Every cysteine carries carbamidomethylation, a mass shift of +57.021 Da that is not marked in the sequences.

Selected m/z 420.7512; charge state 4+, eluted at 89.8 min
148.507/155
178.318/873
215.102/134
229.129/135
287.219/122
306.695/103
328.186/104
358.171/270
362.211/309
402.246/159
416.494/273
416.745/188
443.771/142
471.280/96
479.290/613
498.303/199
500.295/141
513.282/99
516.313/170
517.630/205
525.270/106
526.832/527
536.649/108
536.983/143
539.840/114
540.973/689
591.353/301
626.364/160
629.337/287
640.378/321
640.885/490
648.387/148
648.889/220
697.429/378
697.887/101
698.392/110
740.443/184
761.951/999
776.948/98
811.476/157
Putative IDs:
1. LRDLPQALKEVLER (prob. 99%)
Chemical formula: C74H130N22O22; Mass error: +1.6 ppm; Intensity explained: 69%; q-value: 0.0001
Fragment ions: 287.219 [c2]; 306.695 [c5++]; 362.211 [b6++]; 402.246 [c3]; 416.494 [precursor-NH3++++]; 416.745 [precursor-NH3++++ isotope]; 443.771 [y7++]; 471.280 [z8++]; 479.290 [y8++]; 498.303 [b4]; 500.295 [z4]; 516.313 [y4]; 517.630 [z13+++]; 526.832 [c9++]; 591.353 [c10++]; 629.337 [z5]; 640.378 [z11++]; 640.885 [c11++]; 648.387 [y11++]; 648.889 [y11++ isotope]; 697.429 [c12++]; 697.887 [z12++]; 698.392 [z12++ isotope]; 740.443 [c6]; 761.951 [c13++]; 811.476 [c7]

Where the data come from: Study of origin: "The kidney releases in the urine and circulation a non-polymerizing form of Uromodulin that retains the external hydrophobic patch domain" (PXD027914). Experimental condition: organism: Homo sapiens; method: Orbitrap Fusion Lumos, trypsin digest, EThcD. The proteins were cleaved with trypsin. Fragmentation type: EThcD.